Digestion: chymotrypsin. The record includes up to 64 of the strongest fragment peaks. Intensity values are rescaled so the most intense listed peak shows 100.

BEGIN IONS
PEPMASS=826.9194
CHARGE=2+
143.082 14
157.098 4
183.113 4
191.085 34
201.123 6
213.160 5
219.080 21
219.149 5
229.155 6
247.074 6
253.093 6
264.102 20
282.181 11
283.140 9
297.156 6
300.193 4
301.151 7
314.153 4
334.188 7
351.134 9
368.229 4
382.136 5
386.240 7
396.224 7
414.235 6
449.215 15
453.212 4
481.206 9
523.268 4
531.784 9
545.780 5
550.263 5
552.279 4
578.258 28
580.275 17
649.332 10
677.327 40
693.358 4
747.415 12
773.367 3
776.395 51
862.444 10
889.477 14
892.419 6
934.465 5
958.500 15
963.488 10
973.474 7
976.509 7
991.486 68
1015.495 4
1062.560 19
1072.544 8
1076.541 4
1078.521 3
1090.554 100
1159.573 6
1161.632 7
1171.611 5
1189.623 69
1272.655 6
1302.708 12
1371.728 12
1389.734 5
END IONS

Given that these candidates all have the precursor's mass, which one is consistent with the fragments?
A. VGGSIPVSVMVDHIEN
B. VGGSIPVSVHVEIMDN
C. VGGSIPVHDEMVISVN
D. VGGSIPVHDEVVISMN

Option D.

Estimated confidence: confident
Fragment annotation: 264.10 y2; 351.13 y3; 157.10 b2; 301.15 b4; 414.24 b5; 747.42 b8; 862.44 b9; 991.49 b10; 1090.55 b11; 545.78 b11++; 1189.62 b12; 1302.71 b13; 1389.73 b14; 247.07 y2-NH3; 283.14 b4-H2O; 396.22 b5-H2O; 973.47 b10-H2O; 1072.54 b11-H2O; 1171.61 b12-H2O; 1371.73 b14-H2O; 386.24 a5; 963.49 a10; 1062.56 a11; 1161.63 a12; 183.11 int SI-H2O; 191.09 int SM-CO; 201.12 int SI; 213.16 int VI; 219.08 int SM; 253.09 int HD; 282.18 int VIS-H2O; 300.19 int VIS; 334.19 int PVH; 382.14 int HDE; 449.22 int PVHD; 481.21 int VHDE; 578.26 int PVHDE; 677.33 int PVHDEV